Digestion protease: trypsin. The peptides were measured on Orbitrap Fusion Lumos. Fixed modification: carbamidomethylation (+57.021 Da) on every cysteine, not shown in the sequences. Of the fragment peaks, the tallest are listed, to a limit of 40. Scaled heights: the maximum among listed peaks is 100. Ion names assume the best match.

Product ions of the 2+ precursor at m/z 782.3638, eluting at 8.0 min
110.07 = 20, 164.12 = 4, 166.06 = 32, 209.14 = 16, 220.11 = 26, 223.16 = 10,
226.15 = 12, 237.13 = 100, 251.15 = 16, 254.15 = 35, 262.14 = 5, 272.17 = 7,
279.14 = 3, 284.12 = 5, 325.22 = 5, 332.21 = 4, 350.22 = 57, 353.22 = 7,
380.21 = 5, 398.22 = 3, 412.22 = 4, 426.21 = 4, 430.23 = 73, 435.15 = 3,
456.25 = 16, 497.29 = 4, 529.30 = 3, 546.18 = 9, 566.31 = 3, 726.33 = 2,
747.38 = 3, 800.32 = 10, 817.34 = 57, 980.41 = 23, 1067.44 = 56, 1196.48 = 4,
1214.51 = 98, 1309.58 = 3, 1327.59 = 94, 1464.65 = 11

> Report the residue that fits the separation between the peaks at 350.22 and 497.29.
Observed difference: 147.07. Matching residue: phenylalanine (F). Residue mass: 147.07.

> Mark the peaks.
y2	272.17
y6	817.34
y7	980.41
y8	1067.44
y9	1214.51
y10	1327.59
y11	1464.65
b2	237.13
b3	350.22
b4	497.29
b6	747.38
y6-NH3	800.32
y10-H2O	1309.58
b3-H2O	332.21
b5-H2O	566.31
a2	209.14
int. HL-CO	223.16
int. HL	251.15
int. HLF	398.22
int. PCCQ	546.18
imm H	110.07

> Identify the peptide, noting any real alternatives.
VHLFSYPCCQPR (0.99)